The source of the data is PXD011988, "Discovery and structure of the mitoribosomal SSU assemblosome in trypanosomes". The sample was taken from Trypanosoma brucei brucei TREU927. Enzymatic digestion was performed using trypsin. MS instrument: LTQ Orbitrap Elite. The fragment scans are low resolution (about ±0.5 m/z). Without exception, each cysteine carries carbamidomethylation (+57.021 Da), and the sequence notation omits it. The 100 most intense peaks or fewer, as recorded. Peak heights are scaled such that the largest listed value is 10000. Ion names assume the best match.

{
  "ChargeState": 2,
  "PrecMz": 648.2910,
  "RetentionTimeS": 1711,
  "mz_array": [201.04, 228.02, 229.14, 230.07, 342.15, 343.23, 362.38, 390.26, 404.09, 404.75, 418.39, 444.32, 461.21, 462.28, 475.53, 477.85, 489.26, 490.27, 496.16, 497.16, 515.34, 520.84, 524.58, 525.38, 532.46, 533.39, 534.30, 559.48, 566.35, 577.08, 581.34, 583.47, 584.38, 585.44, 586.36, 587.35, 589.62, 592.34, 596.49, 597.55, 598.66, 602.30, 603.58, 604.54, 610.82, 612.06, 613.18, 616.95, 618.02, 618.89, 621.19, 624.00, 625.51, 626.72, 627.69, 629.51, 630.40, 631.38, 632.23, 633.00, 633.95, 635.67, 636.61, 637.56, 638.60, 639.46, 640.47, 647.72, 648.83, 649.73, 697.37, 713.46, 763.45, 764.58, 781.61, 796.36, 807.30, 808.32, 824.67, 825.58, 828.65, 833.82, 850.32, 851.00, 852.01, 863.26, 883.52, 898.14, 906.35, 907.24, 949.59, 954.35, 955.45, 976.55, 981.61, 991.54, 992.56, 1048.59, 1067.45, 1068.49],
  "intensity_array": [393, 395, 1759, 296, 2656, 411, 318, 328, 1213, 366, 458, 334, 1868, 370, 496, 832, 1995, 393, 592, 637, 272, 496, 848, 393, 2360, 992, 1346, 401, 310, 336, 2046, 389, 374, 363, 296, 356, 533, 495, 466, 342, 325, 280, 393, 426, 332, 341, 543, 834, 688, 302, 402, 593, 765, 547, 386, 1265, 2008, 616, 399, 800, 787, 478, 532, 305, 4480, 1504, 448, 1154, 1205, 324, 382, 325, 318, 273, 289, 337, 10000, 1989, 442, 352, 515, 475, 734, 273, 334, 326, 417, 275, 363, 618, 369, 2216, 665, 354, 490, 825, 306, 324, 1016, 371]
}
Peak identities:
581.34: y5
807.30: y7 +PE
954.35: y8 +F
477.85: y8^2+
1067.45: y9 +L
534.30: y9^2+
229.14: b2 +VE
342.15: b3 +L
489.26: b4 +F
697.37: b6-H2O
201.04: a2
461.21: a4
404.09: y7^2+ or y4-NH3
490.27: b4 isotope
808.32: y7 isotope
955.45: y8 isotope
1068.49: y9 isotope
Likeliest peptide: VELFPECGCGK
Reliability: 99%
Formula: C55H86N14O18S2
Mass error: -0.9 ppm
Matched intensity: 39%
Backbone bonds with an ion: 4 of 10
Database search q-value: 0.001
Source protein: TRUD domain-containing protein (Tb10.389.1490, Q389B8)
Location: 524-534
Organism: Trypanosoma brucei
Order not shown by the fragments: V1-E2, P5-E6, C7-K11